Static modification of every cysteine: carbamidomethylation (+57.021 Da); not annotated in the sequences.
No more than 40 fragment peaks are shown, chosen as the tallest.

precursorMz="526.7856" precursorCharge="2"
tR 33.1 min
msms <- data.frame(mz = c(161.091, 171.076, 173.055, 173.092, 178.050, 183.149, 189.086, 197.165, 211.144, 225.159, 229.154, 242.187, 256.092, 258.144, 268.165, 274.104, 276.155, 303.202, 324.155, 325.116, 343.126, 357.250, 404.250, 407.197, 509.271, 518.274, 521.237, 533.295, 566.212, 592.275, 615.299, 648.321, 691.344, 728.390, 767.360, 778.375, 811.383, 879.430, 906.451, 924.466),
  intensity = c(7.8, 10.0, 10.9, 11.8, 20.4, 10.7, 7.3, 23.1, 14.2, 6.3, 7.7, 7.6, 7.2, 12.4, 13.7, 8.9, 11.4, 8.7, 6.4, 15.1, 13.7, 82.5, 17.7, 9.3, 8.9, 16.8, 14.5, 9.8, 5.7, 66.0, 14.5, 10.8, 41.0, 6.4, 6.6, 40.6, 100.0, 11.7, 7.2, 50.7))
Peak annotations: 303.202 is y3+; 404.250 is y4+; 533.295 is y5+; 648.321 is y6+; 811.383 is y7+; 924.466 is y8+; 242.187 is b2+; 906.451 is b8+; 229.154 is y2-NH3+; 258.144 is y5-H2O++; 225.159 is b2-NH3+; 518.274 is parent-NH3++
Possible peptides: {"KIYDETGVK": "99%"}
Mods: none; Precursor mass error: +1.6 ppm; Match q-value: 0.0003; Protein: Polyribonucleotide nucleotidyltransferase (pnp, O66593); Species: Aquifex aeolicus; Order not shown by the fragments: G7-V8

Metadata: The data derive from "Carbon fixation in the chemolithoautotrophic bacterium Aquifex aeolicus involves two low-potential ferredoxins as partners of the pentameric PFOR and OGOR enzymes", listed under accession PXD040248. In terms of species, the sample is from Aquifex aeolicus. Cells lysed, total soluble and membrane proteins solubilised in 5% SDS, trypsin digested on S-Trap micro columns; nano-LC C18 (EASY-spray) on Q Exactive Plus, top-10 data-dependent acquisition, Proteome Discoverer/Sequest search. Experimental condition: strain: VF5; material: cells; medium: SME mineral medium with thiosulfate under H2/CO2; time: late exponential phase; extract: total protein extract (5% SDS), S-Trap digestion. The peptides result from digestion with trypsin. The method of fragmentation was HCD.